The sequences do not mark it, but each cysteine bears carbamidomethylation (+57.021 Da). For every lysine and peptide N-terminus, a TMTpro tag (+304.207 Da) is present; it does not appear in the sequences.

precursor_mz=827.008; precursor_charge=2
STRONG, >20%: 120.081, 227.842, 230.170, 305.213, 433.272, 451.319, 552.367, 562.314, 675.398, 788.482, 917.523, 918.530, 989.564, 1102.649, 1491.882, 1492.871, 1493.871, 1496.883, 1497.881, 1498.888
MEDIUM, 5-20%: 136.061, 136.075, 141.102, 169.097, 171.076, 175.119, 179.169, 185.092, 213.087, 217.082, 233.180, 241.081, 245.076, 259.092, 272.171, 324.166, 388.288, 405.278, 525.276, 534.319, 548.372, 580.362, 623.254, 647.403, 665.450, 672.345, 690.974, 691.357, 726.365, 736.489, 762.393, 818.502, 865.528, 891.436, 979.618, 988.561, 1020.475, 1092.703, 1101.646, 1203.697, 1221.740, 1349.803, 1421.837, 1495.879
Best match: QELLEALTK
Reliability: 0.99
PTMs: only the fixed ones
Theoretical neutral mass: 1652.0006 Da
Explained intensity: 32%
Cleavages seen: 8 of 8
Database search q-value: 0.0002
Organism: Homo sapiens
Residues whose order the peaks leave open: none
Marked peaks: y(1) = 451.32, y(2) = 552.37, y(3) = 665.45, y(4) = 736.49, y(5) = 865.53, b(1) = 433.27, b(2) = 562.31, b(3) = 675.40, b(4) = 788.48, b(5) = 917.52, b(6) = 988.56, b(7) = 1101.65, a(1) = 405.28, a(2) = 534.32, a(3) = 647.40, whole tag = 305.21

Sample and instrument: The material is from Homo sapiens. Conditions of this sample: method: TMTpro 18-plex, Orbitrap HCD MS2. Cleavage enzyme: trypsin. The data were collected using HCD fragmentation.